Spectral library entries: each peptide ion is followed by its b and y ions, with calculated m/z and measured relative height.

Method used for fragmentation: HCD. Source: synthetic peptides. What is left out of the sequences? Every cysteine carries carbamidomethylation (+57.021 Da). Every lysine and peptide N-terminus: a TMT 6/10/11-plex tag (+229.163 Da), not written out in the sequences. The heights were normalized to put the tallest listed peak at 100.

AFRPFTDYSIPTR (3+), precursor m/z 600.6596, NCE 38
175.119 69 y1
187.113 2 y3(2+)
276.167 3 y2
301.207 17 b1
302.692 20 b3(2+)
351.218 2 b4(2+)
373.219 40 y3
424.753 3 b5(2+)
448.276 19 b2
475.276 3 b6(2+)
486.303 12 y4
532.790 100 b7(2+)
573.336 26 y5
604.377 4 b3
614.322 18 b8(2+)
657.838 74 b9(2+)
714.380 21 b10(2+)
736.399 75 y6
750.386 4 y12(2+)
762.906 2 b11(2+)
813.430 7 b12(2+)
851.426 20 y7
952.473 17 y8
1064.573 3 b7
1099.542 6 y9
1196.595 21 y10
1227.636 2 b8
1314.668 9 b9
1427.752 3 b10

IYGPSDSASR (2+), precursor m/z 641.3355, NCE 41
175.119 34 y1
262.151 4 y2
333.188 6 y3
343.254 51 b1
420.220 100 y4
506.318 25 b2
535.247 4 y5
563.339 34 b3
622.279 2 y6
719.332 9 y7
747.424 7 b5
776.353 23 y8
862.451 31 b6
939.417 46 y9
949.483 10 b7
1020.520 4 b8

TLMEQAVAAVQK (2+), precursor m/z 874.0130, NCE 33
331.218 51 b1
376.276 100 y1
444.302 51 b2
504.334 74 y2
575.342 51 b3
603.403 46 y3
674.440 44 y4
704.385 49 b4
745.477 85 y5
832.444 66 b5
844.545 45 y6
903.481 77 b6
915.582 47 y7
1002.549 63 b7
1043.641 25 y8
1073.586 44 b8
1144.623 38 b9
1172.684 32 y9
1243.692 28 b10
1303.724 27 y10
1371.750 17 b11
1416.808 16 y11

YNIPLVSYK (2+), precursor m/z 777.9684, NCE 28
376.276 20 y1
393.234 40 b1
507.276 60 b2
620.361 100 b3
626.371 40 y3
935.576 100 y6

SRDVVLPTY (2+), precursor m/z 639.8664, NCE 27
182.081 4 y1
283.129 9 y2
344.203 4 b4(2+)
380.182 66 y3
393.737 9 b5(2+)
450.279 51 b6(2+)
473.303 1 b2
493.266 9 y4
498.806 31 b7(2+)
549.329 51 b8(2+)
588.330 16 b3
687.399 2 b4
691.403 5 y6
786.467 20 b5
899.551 100 b6
1097.652 5 b8

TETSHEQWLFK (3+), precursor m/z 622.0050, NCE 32
331.218 1 b1
376.276 30 y1
393.203 33 b5(2+)
457.724 62 b6(2+)
460.260 4 b2
521.754 100 b7(2+)
523.344 83 y2
561.308 6 b3
608.837 2 y7(2+)
614.793 26 b8(2+)
636.428 55 y3
648.340 29 b4
671.335 14 b9(2+)
744.870 1 b10(2+)
767.399 2 y10(2+)
785.399 12 b5
822.508 32 y4
914.442 10 b6
950.566 10 y5
1042.500 3 b7
1079.609 4 y6

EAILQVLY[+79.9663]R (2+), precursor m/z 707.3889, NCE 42
175.119 87 y1
359.213 81 b1
418.149 14 y2
430.250 90 b2
531.233 15 y3
543.334 100 b3
630.301 17 y4
656.418 64 b4
784.477 87 b5
871.444 32 y6
883.545 35 b6
984.528 11 y7
1055.565 31 y8

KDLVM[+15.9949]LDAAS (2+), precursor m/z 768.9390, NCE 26
177.087 2 y2
476.235 1 y5
531.325 17 b5(2+)
587.867 17 b6(2+)
623.271 1 y6
645.381 100 b7(2+)
680.899 90 b8(2+)
702.455 12 b2
716.418 95 b9(2+)
815.539 3 b3
914.608 6 b4
1061.643 2 b5

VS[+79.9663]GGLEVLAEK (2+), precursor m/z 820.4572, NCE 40
329.239 66 b1
376.276 100 y1
496.237 5 b2
505.318 45 y2
576.355 62 y3
610.280 5 b4
689.440 44 y4
723.364 4 b5
788.508 26 y5
852.407 9 b6
917.551 14 y6
951.475 5 b7
1030.635 6 y7
1064.559 2 b8
1087.656 4 y8
1144.677 13 y9

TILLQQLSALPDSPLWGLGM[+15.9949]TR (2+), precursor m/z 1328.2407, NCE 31
175.119 5 y1
276.167 3 y2
331.218 13 b1
444.302 26 b2
480.223 7 y4
557.386 49 b3
650.329 13 y6
670.470 46 b4
798.529 45 b5
836.408 8 y7
926.587 45 b6
1039.671 55 b7
1046.545 11 y9
1126.703 31 b8
1133.577 51 y10
1197.740 40 b9
1310.824 100 b10
1345.657 72 y12
1458.741 14 y13
1522.904 21 b12
1529.778 6 y14
1616.810 18 y15
1729.894 7 y16

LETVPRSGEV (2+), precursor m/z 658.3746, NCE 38
118.086 5 y1
247.129 2 y2
304.150 2 y3
343.254 47 b1
391.182 2 y4
463.287 34 b6(2+)
472.297 46 b2
506.803 5 b7(2+)
535.314 7 b8(2+)
547.283 2 y5
573.345 59 b3
599.835 48 b9(2+)
644.336 30 y6
672.413 100 b4
743.405 10 y7
769.466 2 b5
844.452 28 y8
973.495 29 y9

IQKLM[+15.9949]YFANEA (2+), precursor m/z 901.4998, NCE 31
219.098 4 y2
333.140 12 y3
343.254 43 b1
404.178 4 y4
544.849 50 b5(2+)
551.246 7 y5
626.380 61 b6(2+)
699.915 100 b7(2+)
714.309 3 y6
735.433 74 b8(2+)
792.455 76 b9(2+)
828.571 17 b3
856.976 85 b10(2+)
941.655 18 b4
1088.690 6 b5
1251.754 6 b6
1331.687 4 y9
1398.822 4 b7
1459.745 6 y10
1469.859 4 b8
1583.902 11 b9

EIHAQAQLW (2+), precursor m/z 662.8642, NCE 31
205.097 14 y1
318.181 13 y2
340.700 16 b4(2+)
359.213 10 b1
404.729 94 b5(2+)
440.248 87 b6(2+)
472.297 19 b2
504.277 100 b7(2+)
560.819 14 b8(2+)
609.356 35 b3
680.393 38 b4
808.451 25 b5
879.489 20 b6
1007.547 13 b7
1120.631 1 b8